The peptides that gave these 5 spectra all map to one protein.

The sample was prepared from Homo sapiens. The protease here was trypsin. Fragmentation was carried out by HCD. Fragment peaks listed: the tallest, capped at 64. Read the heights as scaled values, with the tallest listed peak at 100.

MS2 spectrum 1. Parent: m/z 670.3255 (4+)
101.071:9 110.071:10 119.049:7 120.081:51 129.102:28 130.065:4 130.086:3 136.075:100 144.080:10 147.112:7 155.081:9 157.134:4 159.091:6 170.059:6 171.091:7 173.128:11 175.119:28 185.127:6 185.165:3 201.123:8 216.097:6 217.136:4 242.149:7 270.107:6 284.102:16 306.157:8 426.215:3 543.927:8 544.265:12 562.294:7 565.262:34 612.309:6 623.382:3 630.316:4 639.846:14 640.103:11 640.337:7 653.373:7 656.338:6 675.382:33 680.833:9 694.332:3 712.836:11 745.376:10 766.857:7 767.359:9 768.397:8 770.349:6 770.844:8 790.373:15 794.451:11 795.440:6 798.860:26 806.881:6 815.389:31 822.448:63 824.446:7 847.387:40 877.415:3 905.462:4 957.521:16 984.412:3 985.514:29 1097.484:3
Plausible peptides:
* RYELLFYPGDGSVEM[Oxidation]HDVKNHR | confident
Ion assignments: 175.119 y1 +R; 426.215 y3 +NH; 653.373 y5 +VK; 768.397 y6 +D; 905.462 y7 +H; 712.836 y12(2+); 770.349 y13(2+) +D; 798.860 y14(2+) +G; 847.387 y15(2+) +P; 565.262 y15(3+); 562.294 b4; 675.382 b5 +L; 822.448 b6 +F; 985.514 b7 +Y; 680.833 y12-CH4SO(2+); 766.857 y14-CH4SO(2+); 815.389 y15-CH4SO(2+); 794.451 a6; 957.521 a7; 155.081 int. PG; 270.107 int. PGD; 110.071 Imm-H; 120.081 Imm-F; 136.075 Imm-Y; 767.359 y14-CH4SO(2+) isotope; 770.844 y13(2+) isotope

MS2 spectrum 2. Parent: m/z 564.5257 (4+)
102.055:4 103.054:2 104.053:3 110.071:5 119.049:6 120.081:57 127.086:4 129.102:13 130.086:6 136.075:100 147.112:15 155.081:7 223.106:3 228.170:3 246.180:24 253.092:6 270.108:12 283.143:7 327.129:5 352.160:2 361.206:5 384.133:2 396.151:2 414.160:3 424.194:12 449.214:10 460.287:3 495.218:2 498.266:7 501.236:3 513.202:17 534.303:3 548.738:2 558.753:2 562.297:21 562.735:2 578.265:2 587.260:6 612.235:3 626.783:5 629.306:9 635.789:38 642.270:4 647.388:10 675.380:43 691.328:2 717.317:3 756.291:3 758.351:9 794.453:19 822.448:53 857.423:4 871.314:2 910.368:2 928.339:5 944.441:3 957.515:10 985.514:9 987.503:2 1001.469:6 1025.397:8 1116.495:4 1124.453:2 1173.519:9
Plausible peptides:
* RYELLFYPGDGSVEMHDVK | confident
Ion assignments: 147.112 y1 +K; 246.180 y2 +V; 361.206 y3 +D; 498.266 y4 +H; 629.306 y5 +M; 758.351 y6 +E; 857.423 y7 +V; 944.441 y8 +S; 1001.469 y9 +G; 501.236 y9(2+); 1116.495 y10 +D; 558.753 y10(2+); 1173.519 y11 +G; 587.260 y11(2+); 635.789 y12(2+) +P; 424.194 y12(3+); 717.317 y13(2+) +Y; 449.214 b3 +RYE; 562.297 b4 +L; 675.380 b5 +L; 822.448 b6 +F; 985.514 b7 +Y; 129.102 y1-H2O; 130.086 y1-NH3; 228.170 y2-H2O; 626.783 y12-H2O(2+); 691.328 b12-NH3(2+); 534.303 a4; 647.388 a5; 794.453 a6; 957.515 a7; 127.086 int. PG-CO; 155.081 int. PG; 253.092 int. HD; 270.108 int. PGD; 327.129 int. PGDG; 352.160 int. HDV; 384.133 int. MHD; 414.160 int. PGDGS; 102.055 Imm-E; 104.053 Imm-M; 110.071 Imm-H; 120.081 Imm-F; 136.075 Imm-Y

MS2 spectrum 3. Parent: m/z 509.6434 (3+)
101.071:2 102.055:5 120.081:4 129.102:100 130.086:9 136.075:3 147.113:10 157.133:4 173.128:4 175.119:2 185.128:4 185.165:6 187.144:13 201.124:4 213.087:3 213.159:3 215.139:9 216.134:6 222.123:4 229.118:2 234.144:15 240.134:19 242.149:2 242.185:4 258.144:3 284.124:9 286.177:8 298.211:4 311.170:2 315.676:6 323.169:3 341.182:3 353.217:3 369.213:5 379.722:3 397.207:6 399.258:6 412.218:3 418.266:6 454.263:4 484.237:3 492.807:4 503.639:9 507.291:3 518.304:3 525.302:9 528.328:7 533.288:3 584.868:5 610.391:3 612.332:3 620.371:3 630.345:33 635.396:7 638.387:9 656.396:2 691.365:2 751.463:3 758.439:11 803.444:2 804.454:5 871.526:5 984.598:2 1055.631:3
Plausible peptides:
* EKTLALIKPDAISK | confident
Ion assignments: 147.113 y1 +K; 234.144 y2 +S; 418.266 y4 +AI; 533.288 y5 +D; 630.345 y6 +P; 315.676 y6(2+); 758.439 y7 +K; 379.722 y7(2+); 871.526 y8 +I; 984.598 y9 +L; 492.807 y9(2+); 1055.631 y10 +A; 528.328 y10(2+); 584.868 y11(2+) +L; 635.396 y12(2+) +T; 258.144 b2 +EK; 656.396 b6; 129.102 y1-H2O; 130.086 y1-NH3; 216.134 y2-H2O; 201.124 y4-NH3(2+); 612.332 y6-H2O; 240.134 b2-H2O; 341.182 b3-H2O; 454.263 b4-H2O; 525.302 b5-H2O; 638.387 b6-H2O; 751.463 b7-H2O; 102.055 a1; 503.639 p-H2O(3+); 157.133 int. LA-CO; 185.128 int. LA; 187.144 int. TL-CO; 213.087 int. PD; 215.139 int. TL; 242.185 int. IK; 284.124 int. PDA; 286.177 int. TLA; 298.211 int. LAL; 397.207 int. PDAI; 399.258 int. TLAL; 412.218 int. KPDA; 484.237 int. PDAIS

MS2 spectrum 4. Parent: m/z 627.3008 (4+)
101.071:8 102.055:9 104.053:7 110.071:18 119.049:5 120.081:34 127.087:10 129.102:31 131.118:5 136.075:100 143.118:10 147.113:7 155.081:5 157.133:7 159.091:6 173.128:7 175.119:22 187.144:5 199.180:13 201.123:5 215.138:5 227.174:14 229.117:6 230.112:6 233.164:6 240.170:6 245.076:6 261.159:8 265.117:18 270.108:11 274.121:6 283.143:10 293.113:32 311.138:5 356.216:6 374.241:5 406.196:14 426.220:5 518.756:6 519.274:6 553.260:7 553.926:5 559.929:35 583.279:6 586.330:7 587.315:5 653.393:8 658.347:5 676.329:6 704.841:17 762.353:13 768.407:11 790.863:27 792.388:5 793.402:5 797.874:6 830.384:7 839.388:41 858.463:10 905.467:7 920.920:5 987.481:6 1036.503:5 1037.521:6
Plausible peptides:
* YELLFYPGDGSVEMHDVKNHR | confident
Ion assignments: 175.119 y1 +R; 426.220 y3 +NH; 768.407 y6 +DVK; 905.467 y7 +H; 1036.503 y8 +M; 518.756 y8(2+); 583.279 y9(2+) +E; 676.329 y11(2+) +SV; 704.841 y12(2+) +G; 762.353 y13(2+) +D; 790.863 y14(2+) +G; 839.388 y15(2+) +P; 559.929 y15(3+); 920.920 y16(2+) +Y; 293.113 b2 +YE; 406.196 b3 +L; 519.274 b4 +L; 830.384 y15-H2O(2+); 265.117 a2; 127.087 int. PG-CO; 155.081 int. PG; 199.180 int. LL-CO; 201.123 int. VE-CO; 227.174 int. LL; 229.117 int. VE; 233.164 int. LF-CO; 261.159 int. LF; 270.108 int. PGD; 283.143 int. FY-CO; 311.138 int. FY; 356.216 int. ELL; 374.241 int. LLF; 102.055 Imm-E; 104.053 Imm-M; 110.071 Imm-H; 120.081 Imm-F; 136.075 Imm-Y

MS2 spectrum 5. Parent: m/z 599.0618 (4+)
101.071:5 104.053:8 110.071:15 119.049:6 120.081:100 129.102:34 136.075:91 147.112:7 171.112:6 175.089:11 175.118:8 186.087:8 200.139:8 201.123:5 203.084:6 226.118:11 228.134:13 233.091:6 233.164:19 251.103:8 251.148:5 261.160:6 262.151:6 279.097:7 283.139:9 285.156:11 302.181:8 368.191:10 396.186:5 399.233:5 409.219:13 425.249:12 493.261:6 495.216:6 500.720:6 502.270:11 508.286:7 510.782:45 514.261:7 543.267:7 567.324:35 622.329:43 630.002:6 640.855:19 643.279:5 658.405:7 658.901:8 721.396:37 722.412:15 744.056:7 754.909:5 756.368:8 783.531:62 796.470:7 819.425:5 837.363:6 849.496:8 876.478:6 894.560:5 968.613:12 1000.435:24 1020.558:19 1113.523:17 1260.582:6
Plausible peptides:
* YDNLHLEDLFIGNKVNVFSR | confident
Ion assignments: 175.118 y1 +R; 262.151 y2 +S; 409.219 y3 +F; 508.286 y4 +V; 622.329 y5 +N; 721.396 y6 +V; 849.496 y7 +K; 425.249 y7(2+); 1020.558 y9 +GN; 510.782 y9(2+); 567.324 y10(2+) +I; 640.855 y11(2+) +F; 754.909 y13(2+) +DL; 819.425 y14(2+) +E; 630.002 y16(3+) +HL; 744.056 y19(3+) +DNL; 279.097 b2 +YD; 643.279 b5 +NLH; 756.368 b6 +L; 1000.435 b8 +ED; 500.720 b8(2+); 1113.523 b9 +L; 1260.582 b10 +F; 502.270 y9-NH3(2+); 251.103 a2; 171.112 int. IG; 200.139 int. NL-CO; 228.134 int. NL; 233.164 int. LF-CO; 251.148 int. LH; 261.160 int. LF; 285.156 int. IGN; 399.233 int. GNKV; 495.216 int. HLED; 110.071 Imm-H; 120.081 Imm-F; 136.075 Imm-Y

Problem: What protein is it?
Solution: Nucleoside diphosphate kinase homolog 7 (NME7, Q9Y5B8).

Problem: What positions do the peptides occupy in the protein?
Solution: RYELLFYPGDGSVEMHDVK (23-41), RYELLFYPGDGSVEMHDVKNHR (23-44), YELLFYPGDGSVEMHDVKNHR (24-44), YDNLHLEDLFIGNKVNVFSR (52-71), EKTLALIKPDAISK (92-105).

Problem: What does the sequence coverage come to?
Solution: Coverage 15% (56/376 residues).